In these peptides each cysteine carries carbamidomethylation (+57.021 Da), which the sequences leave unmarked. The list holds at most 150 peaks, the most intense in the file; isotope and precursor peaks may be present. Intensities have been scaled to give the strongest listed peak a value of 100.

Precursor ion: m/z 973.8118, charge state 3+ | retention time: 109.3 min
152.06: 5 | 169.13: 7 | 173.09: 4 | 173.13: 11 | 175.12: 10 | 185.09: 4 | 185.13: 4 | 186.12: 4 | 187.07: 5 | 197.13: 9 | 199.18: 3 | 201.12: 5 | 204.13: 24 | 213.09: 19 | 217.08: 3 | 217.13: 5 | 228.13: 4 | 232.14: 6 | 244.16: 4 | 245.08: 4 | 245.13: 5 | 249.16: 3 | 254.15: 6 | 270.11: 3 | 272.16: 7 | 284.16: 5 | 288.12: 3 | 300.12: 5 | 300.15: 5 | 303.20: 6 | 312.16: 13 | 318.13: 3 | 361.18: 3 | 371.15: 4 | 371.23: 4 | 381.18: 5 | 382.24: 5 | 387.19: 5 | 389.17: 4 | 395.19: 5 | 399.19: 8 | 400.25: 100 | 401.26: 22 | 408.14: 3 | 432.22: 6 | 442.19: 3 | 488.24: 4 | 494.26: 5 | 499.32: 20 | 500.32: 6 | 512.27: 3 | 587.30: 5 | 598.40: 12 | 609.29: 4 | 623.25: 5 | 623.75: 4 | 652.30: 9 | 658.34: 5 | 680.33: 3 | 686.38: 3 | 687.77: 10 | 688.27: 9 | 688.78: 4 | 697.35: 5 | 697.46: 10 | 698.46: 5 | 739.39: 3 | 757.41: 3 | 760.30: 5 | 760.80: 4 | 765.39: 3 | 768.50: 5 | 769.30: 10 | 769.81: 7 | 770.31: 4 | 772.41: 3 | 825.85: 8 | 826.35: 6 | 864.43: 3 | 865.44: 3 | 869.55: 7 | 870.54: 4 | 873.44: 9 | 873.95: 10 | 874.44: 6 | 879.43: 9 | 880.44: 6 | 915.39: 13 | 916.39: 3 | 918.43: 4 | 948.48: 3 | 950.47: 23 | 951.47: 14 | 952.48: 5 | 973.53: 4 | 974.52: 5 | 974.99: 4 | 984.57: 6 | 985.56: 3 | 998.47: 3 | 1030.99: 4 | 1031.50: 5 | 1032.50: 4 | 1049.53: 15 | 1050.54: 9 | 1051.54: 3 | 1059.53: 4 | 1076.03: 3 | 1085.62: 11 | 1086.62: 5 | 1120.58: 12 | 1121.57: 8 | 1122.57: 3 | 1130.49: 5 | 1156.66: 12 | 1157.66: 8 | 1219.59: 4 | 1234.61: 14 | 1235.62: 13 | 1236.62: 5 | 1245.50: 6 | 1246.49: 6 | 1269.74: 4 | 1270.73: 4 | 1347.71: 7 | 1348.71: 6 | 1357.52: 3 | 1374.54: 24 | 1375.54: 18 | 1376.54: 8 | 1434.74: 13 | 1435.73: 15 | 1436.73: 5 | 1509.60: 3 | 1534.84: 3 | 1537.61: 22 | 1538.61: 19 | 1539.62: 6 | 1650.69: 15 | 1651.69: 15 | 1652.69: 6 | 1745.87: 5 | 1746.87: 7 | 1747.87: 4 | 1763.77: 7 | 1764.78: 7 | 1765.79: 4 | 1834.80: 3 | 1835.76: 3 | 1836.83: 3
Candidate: DALEEHGYSQDEYLLATDTAVVVPVGK [confident]
Molecular formula: C129H199N31O46
Calculated monoisotopic mass: 2918.4185 Da
Precursor error: -1.7 ppm
Share of listed intensity explained: 55%
Backbone bonds with an ion: 19 of 26
Organism: Ruegeria pomeroyi
Measured neutral mass: 2918.414 Da
Assigned peaks: 169.13 internal-VP-CO | 173.09 internal-AT | 185.13 internal-AL | 186.12 y2-H2O | 187.07 b2 | 197.13 internal-VP | 204.13 y2 | 217.08 internal-TD | 245.08 internal-DE | 254.15 internal-PVG | 270.11 internal-ATD-H2O | 272.16 a3 | 288.12 internal-ATD | 300.12 internal-TDT-H2O | 300.15 b3 | 303.20 y3 | 318.13 internal-TDT | 371.23 internal-TAVV | 382.24 y4-H2O | 387.19 internal-DTAV | 389.17 internal-ATDT | 400.25 y4 | 401.26 y4+i | 408.14 internal-DEY | 499.32 y5 | 598.40 y6 | 623.25 b11^2 | 623.75 b11^2+i | 687.77 b12^2 | 688.27 b12^2+i | 688.78 b12^2+2i | 697.46 y7 | 698.46 y7+i | 760.30 b13-H2O^2 | 760.80 b13-H2O^2+i | 768.50 y8 | 769.30 b13^2 | 769.81 b13^2+i | 770.31 b13^2+2i | 825.85 b14^2 | 826.35 b14^2+i | 869.55 y9 | 915.39 b8 | 916.39 b8+i | 984.57 y10 | 1076.03 y20-NH3^2 | 1085.62 y11 | 1086.62 y11+i | 1130.49 b10 | 1156.66 y12 | 1157.66 y12+i | 1245.50 b11 | 1269.74 y13 | 1270.73 y13+i | 1357.52 b12-NH3 | 1374.54 b12 | 1375.54 b12+i | 1376.54 b12+2i | 1537.61 b13 | 1538.61 b13+i | 1539.62 b13+2i | 1650.69 b14 | 1651.69 b14+i | 1652.69 b14+2i | 1763.77 b15 | 1764.78 b15+i | 1765.79 b15+2i | 1834.80 b16

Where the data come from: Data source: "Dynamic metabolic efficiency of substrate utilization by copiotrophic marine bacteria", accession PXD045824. The study's record names Alteromonas macleodii and Ruegeria pomeroyi DSS-3. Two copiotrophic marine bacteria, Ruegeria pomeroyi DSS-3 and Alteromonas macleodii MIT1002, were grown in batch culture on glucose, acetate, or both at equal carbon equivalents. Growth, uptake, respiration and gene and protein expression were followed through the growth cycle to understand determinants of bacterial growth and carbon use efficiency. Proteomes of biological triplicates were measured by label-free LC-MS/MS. Sample details: strain: DSS-3; material: cells; medium: glucose + acetate. Enzymatic digestion was performed using trypsin. MS instrument: Orbitrap Fusion.